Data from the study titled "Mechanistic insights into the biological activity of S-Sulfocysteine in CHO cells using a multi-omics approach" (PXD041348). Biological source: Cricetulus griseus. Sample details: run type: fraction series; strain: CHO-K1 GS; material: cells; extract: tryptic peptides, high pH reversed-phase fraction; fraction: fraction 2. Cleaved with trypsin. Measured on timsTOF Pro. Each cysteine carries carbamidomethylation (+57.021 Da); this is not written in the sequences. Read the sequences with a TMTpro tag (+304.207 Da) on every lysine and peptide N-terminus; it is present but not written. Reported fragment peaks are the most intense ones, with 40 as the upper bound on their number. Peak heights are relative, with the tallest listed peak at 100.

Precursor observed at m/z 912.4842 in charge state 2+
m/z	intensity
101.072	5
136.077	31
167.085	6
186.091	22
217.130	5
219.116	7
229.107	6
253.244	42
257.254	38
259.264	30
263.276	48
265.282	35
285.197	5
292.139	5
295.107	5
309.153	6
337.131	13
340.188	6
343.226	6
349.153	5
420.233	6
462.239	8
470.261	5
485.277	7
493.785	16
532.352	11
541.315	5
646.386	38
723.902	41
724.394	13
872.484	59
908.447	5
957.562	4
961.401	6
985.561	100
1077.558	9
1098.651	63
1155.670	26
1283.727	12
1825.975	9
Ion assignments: 985.561 b6, 1098.651 b7, 872.484 b5, 646.386 b3, 136.077 immonium Y, 1155.670 b8, 1283.727 b9, 462.239 internal LGQY, 340.188 internal PEL, 101.072 immonium Q, 349.153 internal GQY
Candidate sequences: {"INNPELLGQYMID": 0.99}
Formula: C75[13C]7H131N17[15N]2O25S; Precursor error: +4.3 ppm; Matched intensity: 46%; Bond coverage: 6 of 12; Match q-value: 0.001; Observed mass: 1822.954 Da; Cleavage: one end was not made by the enzyme; Stretches of unproven order: I1-N3, P4-E5, Y10-D13